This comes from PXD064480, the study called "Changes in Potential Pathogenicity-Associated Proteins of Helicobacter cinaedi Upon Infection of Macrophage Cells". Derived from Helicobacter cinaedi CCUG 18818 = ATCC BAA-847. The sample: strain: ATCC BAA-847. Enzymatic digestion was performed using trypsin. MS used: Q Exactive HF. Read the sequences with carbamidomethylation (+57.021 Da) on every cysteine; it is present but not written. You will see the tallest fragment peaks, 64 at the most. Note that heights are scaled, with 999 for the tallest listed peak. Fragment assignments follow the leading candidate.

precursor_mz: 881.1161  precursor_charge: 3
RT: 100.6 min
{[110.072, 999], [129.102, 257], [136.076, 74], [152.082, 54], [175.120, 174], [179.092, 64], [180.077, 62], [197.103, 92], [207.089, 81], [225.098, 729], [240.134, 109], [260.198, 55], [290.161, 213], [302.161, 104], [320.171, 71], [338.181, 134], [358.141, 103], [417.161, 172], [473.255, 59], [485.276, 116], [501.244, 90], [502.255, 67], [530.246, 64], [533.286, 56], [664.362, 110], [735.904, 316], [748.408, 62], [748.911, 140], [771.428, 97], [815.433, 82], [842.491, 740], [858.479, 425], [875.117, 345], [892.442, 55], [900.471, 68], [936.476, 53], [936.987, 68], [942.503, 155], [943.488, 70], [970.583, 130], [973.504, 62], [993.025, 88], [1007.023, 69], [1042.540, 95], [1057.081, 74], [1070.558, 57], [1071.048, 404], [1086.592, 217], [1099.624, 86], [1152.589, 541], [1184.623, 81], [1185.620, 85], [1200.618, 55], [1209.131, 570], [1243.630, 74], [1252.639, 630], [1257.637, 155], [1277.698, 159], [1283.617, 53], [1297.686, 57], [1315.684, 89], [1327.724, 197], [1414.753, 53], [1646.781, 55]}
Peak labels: y1 175.12, y7 858.48, y8 973.50, y9 1086.59, y12^2 735.90, y16^2 942.50, y17^2 1007.02, y18^2 1042.54, y19^2 1071.05, y20^2 1152.59, y21^2 1209.13, y22^2 1252.64, b2 225.10, b3 338.18, b4 501.24, b16^2 892.44, y11-17 1297.69, y21-17^2 1200.62, y22-18^2 1243.63, b2-18 207.09, b3-18 320.17, a2 197.10, p-18^3 875.12, immonium H 110.07, immonium Y 136.08
Best match: HSLYGAENLADRLDLDSQQNLIR [99%]
Mods: none | Formula: C112H181N35O39 | Monoisotopic mass: 2640.3256 Da | Mass error: +0.3 ppm | Share of listed intensity explained: 60% | Bonds covered: 12 of 22 | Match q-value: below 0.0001 | From protein: Malate dehydrogenase (mdh, A0AAI8MPJ8) | Position in protein: 187-209 | Species: Helicobacter cinaedi | Order not fixed by the main ion series: N8-D11, R12-D14, S17-I22